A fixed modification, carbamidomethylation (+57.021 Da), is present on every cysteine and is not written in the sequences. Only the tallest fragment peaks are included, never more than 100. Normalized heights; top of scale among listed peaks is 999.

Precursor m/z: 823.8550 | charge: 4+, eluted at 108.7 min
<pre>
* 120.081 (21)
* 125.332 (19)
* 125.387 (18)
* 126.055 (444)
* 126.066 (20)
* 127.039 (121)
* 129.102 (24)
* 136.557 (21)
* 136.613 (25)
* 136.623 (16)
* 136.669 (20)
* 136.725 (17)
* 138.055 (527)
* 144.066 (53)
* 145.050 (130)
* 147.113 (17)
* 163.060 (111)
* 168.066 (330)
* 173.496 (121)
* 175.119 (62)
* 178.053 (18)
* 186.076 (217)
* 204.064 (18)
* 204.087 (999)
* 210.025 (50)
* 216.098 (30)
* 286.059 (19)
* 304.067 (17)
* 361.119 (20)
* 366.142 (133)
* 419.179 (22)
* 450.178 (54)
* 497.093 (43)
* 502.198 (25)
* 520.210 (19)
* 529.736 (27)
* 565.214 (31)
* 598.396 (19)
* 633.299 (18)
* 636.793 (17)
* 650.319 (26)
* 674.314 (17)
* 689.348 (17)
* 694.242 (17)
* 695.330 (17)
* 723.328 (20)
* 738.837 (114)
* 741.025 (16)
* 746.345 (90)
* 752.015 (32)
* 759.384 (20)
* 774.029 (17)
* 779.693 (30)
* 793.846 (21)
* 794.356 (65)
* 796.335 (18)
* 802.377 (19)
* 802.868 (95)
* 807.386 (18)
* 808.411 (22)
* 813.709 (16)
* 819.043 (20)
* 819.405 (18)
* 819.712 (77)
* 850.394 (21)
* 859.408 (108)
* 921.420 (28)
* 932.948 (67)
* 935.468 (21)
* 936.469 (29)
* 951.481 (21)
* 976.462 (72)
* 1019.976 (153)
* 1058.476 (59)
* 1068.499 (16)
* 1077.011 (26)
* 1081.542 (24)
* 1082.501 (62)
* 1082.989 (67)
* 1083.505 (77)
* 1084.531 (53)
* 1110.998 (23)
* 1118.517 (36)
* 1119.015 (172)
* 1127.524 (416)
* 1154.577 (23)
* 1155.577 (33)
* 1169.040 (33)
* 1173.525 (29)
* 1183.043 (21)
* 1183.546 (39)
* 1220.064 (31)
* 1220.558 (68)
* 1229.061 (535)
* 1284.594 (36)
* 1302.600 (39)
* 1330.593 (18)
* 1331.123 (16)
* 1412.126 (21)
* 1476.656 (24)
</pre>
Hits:
  TNSSFIQGFVDHVKEDCDR, glycosylated (about 1038 Da of glycan, composition uncertain)	fairly confident, 90%
Explained peaks: 204.09 (HexNAc), 1229.06 (Y1++), 138.06 (HexNAc fragment), 1127.52 (Y0++), 168.07 (HexNAc-2H2O), 186.08 (HexNAc-H2O), 1019.98 (y17++), 366.14 (HexHexNAc), 738.84 (y12++), 859.41 (y14++), 802.87 (y13++), 819.71 (Y1+++), 976.46 (y16++), 932.95 (y15++), 794.36 (y13-NH3++), 175.12 (y1), 1058.48 (y8), 450.18 (y3), 144.07 (HexNAc fragment), 752.02 (Y0+++), 565.21 (y4), 216.10 (b2), 921.42 (y7), 529.74 (y8++), 650.32 (b6), 1077.01 (y18++), 1476.66 (y12), 1081.54 (b10), 120.08 (immonium F), 793.85 (y13-H2O++), 850.39 (y14-H2O++), 520.21 (b5-NH3), 633.30 (b6-NH3), 1330.59 (Y2++), 636.79 (y10++), 694.24 (y5)

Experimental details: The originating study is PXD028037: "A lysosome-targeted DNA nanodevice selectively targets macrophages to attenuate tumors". The material is from Mus musculus. Digestion: trypsin. Mass spectrometer Orbitrap Fusion Lumos, fragmentation HCD.